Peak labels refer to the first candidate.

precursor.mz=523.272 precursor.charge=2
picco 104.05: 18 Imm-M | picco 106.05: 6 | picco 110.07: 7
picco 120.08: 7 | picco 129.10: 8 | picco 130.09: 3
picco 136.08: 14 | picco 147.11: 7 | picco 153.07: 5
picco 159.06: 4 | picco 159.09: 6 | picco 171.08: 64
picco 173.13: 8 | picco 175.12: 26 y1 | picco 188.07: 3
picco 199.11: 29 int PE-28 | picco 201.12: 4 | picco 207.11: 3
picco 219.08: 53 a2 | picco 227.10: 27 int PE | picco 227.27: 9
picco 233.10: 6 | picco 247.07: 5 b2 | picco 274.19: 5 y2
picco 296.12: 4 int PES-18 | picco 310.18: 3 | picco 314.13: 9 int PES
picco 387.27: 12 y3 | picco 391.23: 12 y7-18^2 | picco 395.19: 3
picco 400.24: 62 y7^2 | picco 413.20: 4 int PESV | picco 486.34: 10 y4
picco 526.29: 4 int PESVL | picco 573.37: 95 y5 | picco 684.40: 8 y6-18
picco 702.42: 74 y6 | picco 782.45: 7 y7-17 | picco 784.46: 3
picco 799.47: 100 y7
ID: DMPESVLVR
P(correct): 0.99
Close rivals: none close
PTMs: none
Calculated mass: 1044.5274 Da
Bonds covered: 7 of 8
Measured neutral mass: 1044.529 Da
Cleavage: one end was not made by the enzyme

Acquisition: enzyme=trypsin. MS/MS fragmentation: HCD.